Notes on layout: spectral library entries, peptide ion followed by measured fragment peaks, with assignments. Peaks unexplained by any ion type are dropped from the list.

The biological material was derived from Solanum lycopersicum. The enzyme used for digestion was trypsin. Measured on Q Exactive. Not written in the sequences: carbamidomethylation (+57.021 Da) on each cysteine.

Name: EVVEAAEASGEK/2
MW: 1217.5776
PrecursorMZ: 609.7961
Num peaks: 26
129.102 129 y1-18
130.086 76 y1-17
147.113 117 y1
201.087 71 internal EA
201.124 999 a2
211.108 110 b2-18
229.118 594 b2
272.124 67 internal EAA
276.156 22 y2
300.155 92 internal VEA
310.177 95 b3-18
328.189 34 b3
333.178 100 y3
420.208 169 y4
439.219 53 b4-18
491.248 228 y5
510.261 21 b5-18
620.288 167 y6
691.326 322 y7
744.348 21 y8-18
762.362 552 y8
873.395 136 y9-18
891.404 503 y9
972.457 75 y10-18
973.449 22 y10-17
990.473 377 y10
ID confidence: confident

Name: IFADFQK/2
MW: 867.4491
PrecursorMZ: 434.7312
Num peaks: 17
120.081 999 imm. F
129.102 475 y1-18
130.086 139 y1-17
147.113 256 y1
233.165 449 a2
257.161 98 y2-18
258.145 216 y2-17
261.160 75 b2
275.171 129 y2
334.139 254 internal FAD
391.162 33 internal DFQ
422.240 221 y3
462.200 35 internal ADFQ
481.208 39 internal FADF
537.269 103 y4
608.304 403 y5
755.380 384 y6
ID confidence: confident